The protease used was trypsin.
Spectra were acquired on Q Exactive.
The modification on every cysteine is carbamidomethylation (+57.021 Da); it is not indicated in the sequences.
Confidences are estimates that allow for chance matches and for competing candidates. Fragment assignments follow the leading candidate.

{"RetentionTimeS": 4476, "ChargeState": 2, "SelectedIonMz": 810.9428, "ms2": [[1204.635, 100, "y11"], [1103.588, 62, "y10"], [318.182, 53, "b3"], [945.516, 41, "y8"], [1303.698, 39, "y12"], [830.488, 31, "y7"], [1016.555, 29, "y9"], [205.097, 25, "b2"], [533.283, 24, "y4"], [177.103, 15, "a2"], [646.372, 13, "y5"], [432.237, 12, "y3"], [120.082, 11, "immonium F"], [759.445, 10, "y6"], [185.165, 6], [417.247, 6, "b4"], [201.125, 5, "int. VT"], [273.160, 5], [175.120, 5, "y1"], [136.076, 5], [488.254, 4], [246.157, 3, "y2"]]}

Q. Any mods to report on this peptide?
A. No reportable modification.

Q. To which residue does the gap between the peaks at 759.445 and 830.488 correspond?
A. Measured gap 71.043 versus residue mass 71.037: a match to alanine (A).

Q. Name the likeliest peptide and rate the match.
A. GFIVTSADALITWAR [0.99]

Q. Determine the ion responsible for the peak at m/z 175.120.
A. m/z: 175.120 | Ion: y1 | Description: the last residue (R), charge 1+

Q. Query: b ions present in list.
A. b2, b3 and b4.

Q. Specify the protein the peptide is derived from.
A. NADH-quinone oxidoreductase subunit B (nuoB, Q57DV0), residues 45 to 59.

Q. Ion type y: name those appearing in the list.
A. y1, y2, y3, y4, y5, y6, y7, y8, y9, y10, y11 and y12.